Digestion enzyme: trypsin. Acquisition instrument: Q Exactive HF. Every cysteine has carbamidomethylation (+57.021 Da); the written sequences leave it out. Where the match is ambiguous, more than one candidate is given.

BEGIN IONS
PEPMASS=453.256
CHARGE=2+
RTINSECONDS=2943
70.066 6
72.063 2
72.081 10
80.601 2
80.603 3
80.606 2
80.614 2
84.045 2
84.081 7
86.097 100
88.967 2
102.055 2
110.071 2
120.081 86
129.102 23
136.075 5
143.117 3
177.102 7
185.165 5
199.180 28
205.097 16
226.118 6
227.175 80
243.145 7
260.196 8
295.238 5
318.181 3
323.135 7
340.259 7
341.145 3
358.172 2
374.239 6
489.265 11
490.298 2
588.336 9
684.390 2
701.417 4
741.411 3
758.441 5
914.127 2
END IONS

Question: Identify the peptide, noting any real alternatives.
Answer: FGLVDNKI 99%

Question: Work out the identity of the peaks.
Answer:
ion	m/z
V immonium	72.08
K-NH3 immonium	84.08
L/I immonium	86.10
F immonium	120.08
a2	177.10
b2	205.10
internal NK	243.15
y2	260.20
b3	318.18
internal DNK	358.17
y3	374.24
y4	489.27
y5	588.34
y6-NH3	684.39
y6	701.42
y7-NH3	741.41
y7	758.44

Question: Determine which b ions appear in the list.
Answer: b2 and b3.

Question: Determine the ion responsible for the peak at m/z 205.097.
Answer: m/z 205.097 = b2; the first 2 residues (FG), charge 1+.